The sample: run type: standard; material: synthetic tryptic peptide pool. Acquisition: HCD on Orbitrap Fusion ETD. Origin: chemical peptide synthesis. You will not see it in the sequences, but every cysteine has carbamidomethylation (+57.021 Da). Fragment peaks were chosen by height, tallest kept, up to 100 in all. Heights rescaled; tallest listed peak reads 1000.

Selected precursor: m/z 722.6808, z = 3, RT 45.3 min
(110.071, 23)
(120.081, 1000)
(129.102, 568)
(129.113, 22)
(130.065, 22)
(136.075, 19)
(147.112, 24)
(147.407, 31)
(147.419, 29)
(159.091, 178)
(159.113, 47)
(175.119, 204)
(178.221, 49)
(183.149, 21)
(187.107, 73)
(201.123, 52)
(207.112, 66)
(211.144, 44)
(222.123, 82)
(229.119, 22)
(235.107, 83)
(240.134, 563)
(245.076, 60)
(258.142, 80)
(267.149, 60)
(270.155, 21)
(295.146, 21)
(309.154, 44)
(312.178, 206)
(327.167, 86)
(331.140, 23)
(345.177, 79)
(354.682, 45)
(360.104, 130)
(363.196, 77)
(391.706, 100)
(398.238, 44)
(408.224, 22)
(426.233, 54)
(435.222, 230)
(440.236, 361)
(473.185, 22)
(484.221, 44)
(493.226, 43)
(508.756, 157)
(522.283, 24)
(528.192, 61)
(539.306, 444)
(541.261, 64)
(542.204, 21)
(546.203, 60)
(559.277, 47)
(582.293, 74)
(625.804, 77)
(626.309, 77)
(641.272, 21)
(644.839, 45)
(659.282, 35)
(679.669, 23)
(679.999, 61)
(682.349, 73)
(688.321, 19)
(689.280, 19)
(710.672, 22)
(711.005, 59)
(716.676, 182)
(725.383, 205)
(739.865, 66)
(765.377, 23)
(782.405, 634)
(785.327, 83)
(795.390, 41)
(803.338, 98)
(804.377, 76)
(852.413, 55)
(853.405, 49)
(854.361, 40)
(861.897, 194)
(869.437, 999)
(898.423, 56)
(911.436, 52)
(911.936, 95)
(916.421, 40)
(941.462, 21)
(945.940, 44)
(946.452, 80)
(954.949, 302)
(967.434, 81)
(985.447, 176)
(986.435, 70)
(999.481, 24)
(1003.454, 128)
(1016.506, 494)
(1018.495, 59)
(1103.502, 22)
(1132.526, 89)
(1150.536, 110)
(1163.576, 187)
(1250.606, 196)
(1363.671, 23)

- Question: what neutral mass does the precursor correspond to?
  The neutral mass is 2165.021 Da, from (m/z − 1.00728) × 3.

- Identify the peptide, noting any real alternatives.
  EKSVDEDLSFFSGWVQHR
ID confidence: very strong, 99%

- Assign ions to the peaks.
  immonium F	120.081
y7	869.437
y6	782.405
b2-18	240.134
y8	1016.506
y4	539.306
y3	440.236
y16^2+	954.949
y7^2+	435.222
y2	312.178
y5	725.383
y1	175.119
y10	1250.606
y14^2+	861.897
y9	1163.576
prec-18^3+	716.676
immonium W	159.091
b9-18	985.447
y8^2+	508.756
internal DED	360.104
b9	1003.454
b10	1150.536
y6^2+	391.706
b7	803.338
y15^2+ M+1	911.936
b10-18	1132.526
b3-18	327.167
internal SF	235.107
b7-18	785.327
y16-18^2+ M+1	946.452
b2	258.142
b3	345.177
y5^2+	363.196
y10^2+ M+1	626.309
y10^2+	625.804
y13^2+	804.377
y9^2+	582.293
internal SV	187.107
y11^2+	682.349
b9-17	986.435
y12^2+	739.865
internal SF-28	207.112
b5-18	541.261
internal FF-28	267.149
internal DE	245.076
b8-18	898.423
y7-17	852.413
b4-18	426.233
internal LS	201.123
y15^2+	911.436
y7-17 M+1	853.405
internal SV-28	159.113
b5	559.277
y5-17^2+	354.682
y16-18^2+	945.940
b9-18^2+	493.226
b8	916.421
y4-17	522.283
y8-17	999.481
immonium H	110.071
y6-17	765.377
y17^3+	679.669
internal SGW	331.140
internal DL	229.119
immonium R	129.113
internal DEDL	473.185
y4^2+	270.155
internal FF	295.146
b6	688.321